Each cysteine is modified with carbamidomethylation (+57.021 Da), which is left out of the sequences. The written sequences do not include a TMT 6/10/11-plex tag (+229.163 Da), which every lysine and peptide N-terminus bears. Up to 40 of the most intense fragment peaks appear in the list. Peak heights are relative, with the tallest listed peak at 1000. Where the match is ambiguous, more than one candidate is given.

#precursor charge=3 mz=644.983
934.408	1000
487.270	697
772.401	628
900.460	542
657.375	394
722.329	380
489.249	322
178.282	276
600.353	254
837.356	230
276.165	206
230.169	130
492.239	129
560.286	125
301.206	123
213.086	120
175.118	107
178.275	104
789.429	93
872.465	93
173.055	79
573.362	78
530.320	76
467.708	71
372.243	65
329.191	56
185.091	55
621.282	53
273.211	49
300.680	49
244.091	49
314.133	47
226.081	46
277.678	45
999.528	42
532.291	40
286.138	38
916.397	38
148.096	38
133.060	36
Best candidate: AADLGDQVPDTESETR
Conf.: 99%
Not ruled out: none
PTMs: only the fixed ones; Monoisotopic mass: 1931.9275 Da; Bonds covered: 14 of 15; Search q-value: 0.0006; Protein match: Complement C3 (C3, A0A8C0NYP3); Termini: one end was not made by the enzyme
Assigned peaks:
y1 +R 175.118
y2 +T 276.165
y4 +SE 492.239
y5 +E 621.282
y6 +T 722.329
y7 +D 837.356
y8 +P 934.408
y8++ 467.708
b1 +A 301.206
b2 +A 372.243
b3 +D 487.270
b4 +L 600.353
b5 +G 657.375
b6 +D 772.401
b7 +Q 900.460
b8 +V 999.528
y8-H2O 916.397
a1 273.211
a7 872.465
GD internal 173.055
PD-CO internal 185.091
PD internal 213.086
DQ internal 244.091
DLG internal 286.138
PDT internal 314.133
intact tag 230.169

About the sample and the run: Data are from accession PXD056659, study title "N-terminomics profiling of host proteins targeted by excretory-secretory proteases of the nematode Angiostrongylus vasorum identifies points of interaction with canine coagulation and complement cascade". Organisms in this study: Canis lupus familiaris and Angiostrongylus vasorum. The proteins were cleaved with trypsin. Recorded with HCD fragmentation (instrument: Orbitrap Fusion Lumos).